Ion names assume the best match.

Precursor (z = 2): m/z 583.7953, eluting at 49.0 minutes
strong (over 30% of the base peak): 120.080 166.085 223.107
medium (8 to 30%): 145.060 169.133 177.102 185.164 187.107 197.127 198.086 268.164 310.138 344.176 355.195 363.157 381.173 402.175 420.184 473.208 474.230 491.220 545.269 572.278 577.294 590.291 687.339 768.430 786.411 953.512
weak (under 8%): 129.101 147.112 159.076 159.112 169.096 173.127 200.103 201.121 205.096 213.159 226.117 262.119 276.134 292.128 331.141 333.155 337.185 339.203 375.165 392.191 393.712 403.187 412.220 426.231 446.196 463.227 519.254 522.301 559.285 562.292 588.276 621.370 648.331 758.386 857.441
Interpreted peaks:
120.08  F immonium
145.06  internal SG
159.08  internal AS
159.11  a2
166.09  y1
169.10  b2-H2O
169.13  internal PV-CO
187.11  b2
197.13  internal PV
200.10  internal GAA
205.10  y2-H2O
223.11  y2
226.12  b3-H2O
262.12  internal GFG
268.16  internal APV
276.13  internal FGA
292.13  y3-H2O
310.14  y3
333.16  internal GFGA
339.20  internal AAPV
355.20  internal PVAS
381.17  y4
519.25  b6
559.29  y6-H2O
562.29  a7
572.28  b7-H2O
577.29  y6
590.29  b7
648.33  y7
687.34  b8
786.41  b9
857.44  b10
Peptide candidates: {"VSGFGAAPVASGF": 0.99}
Mods: none | Precursor error: -0.6 ppm | Matched intensity: 67% | Bond coverage: 8 of 12 | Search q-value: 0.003 | Protein match: Guanyl-specific ribonuclease pgl-3 (pgl-3, G5EBV6) | Position in protein: 603-615 | Neutral mass: 1165.576 Da | Order taken from the database: V1-S2, G3-A6

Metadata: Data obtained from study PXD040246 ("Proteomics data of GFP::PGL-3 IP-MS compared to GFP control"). Organism(s): Caenorhabditis elegans. Experimental condition: material: embryos; treatment: heat stress (26 °C); extract: GFP-Trap immunoprecipitation. The protease used was trypsin. Note that the data were acquired on Orbitrap Exploris 480 with HCD fragmentation.